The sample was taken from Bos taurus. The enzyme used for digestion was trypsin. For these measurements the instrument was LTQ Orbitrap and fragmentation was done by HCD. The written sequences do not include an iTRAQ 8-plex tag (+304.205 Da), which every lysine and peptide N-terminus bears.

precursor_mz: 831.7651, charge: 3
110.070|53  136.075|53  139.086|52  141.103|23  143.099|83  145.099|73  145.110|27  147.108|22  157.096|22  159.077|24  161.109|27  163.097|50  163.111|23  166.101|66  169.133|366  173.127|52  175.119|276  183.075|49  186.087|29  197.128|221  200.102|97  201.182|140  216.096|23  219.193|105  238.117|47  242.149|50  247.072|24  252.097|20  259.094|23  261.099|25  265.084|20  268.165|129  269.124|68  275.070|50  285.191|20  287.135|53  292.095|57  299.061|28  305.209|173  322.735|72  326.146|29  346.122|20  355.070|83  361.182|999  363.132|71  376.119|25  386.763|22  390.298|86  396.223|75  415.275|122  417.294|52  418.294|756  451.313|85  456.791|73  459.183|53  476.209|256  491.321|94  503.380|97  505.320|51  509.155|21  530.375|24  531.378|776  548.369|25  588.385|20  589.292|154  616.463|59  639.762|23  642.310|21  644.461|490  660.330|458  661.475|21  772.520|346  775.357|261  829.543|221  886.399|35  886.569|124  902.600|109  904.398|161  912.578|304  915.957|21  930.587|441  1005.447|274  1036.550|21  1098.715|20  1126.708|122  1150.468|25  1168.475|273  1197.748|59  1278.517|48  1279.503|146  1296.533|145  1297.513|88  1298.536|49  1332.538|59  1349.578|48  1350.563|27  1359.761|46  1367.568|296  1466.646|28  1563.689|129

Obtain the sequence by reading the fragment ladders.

Precursor at m/z 831.7651 and 3+, hence neutral mass 2492.273 Da.

The y-ion series, read from the C-terminus, with a start of 19.018 (water plus a proton):
y1 175.119: +156.101 = R
y 361.182: +186.063 = possibly W, or A + D, or E + G (order not shown)
y 476.209: +115.027 = D
y 589.292: +113.083 = L/I
y 660.330: +71.038 = A
y 775.357: +115.027 = D
y 904.398: +129.041 = E
y 1005.447: +101.049 = T
y 1168.475: +163.028 = M(+31.99)
y 1296.533: +128.058 = Q
y 1367.568: +71.035 = A
y 1466.646: +99.078 = V
y 1563.689: +97.043 = P
Beyond the last y ion, up to the whole peptide (MH+): 929.59 = an unread stretch

Series: b; read from: N-terminus; start: a proton (1.007):
b1 418.294: +417.287 = L/I with the terminal +304.21
b2 531.378: +113.084 = L/I
b3 644.461: +113.083 = L/I
b4 772.520: +128.059 = Q
b5 829.543: +57.023 = G
b6 930.587: +101.044 = T
b8 1126.708: +196.121 = possibly P + V (order not shown)
b9 1197.748: +71.040 = A

Reading, N- to C-terminus: LLLQGTPVAQM(diox)TEDALD{186.063}R (unresolved stretches are given as masses). Any L could be I.

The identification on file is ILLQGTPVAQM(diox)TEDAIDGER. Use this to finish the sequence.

GE accounts for the 186.063 gap (calc. 186.064).
The whole peptide comes to 2492.274 Da, against 2492.273 measured.

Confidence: 0.90
Ion assignments:
m/z 361.182: y3
m/z 531.378: b2
m/z 418.294: b1
m/z 644.461: b3
m/z 660.330: y6
m/z 930.587: b6
m/z 169.133: PV-CO internal
m/z 772.520: b4
m/z 912.578: b6-H2O
m/z 1367.568: y12
m/z 175.119: y1
m/z 1005.447: y9
m/z 1168.475: y10
m/z 775.357: y7
m/z 476.209: y4
m/z 829.543: b5
m/z 197.128: PV internal
m/z 305.209: whole tag
m/z 904.398: y8
m/z 589.292: y5
m/z 1279.503: y11-NH3
m/z 1296.533: y11
m/z 268.165: PVA internal
m/z 1563.689: y14
m/z 1126.708: b8
m/z 902.600: a6
m/z 503.380: a2
m/z 200.102: AQ internal
m/z 390.298: a1
m/z 396.223: PVAQ internal
m/z 363.132: AQM(diox) internal
m/z 616.463: a3
m/z 1197.748: b9
m/z 292.095: QM(diox) internal
m/z 459.183: y4-NH3
m/z 287.135: y2-NH3
m/z 242.149: LQ internal
m/z 1278.517: y11-H2O
m/z 186.087: QG internal
m/z 1466.646: y13
m/z 1150.468: y10-H2O
m/z 159.077: GT internal
m/z 247.072: M(diox)T-H2O internal
m/z 639.762: y11-H2O++
m/z 509.155: M(diox)TED internal
m/z 346.122: TED internal
m/z 1098.715: a8
m/z 265.084: M(diox)T internal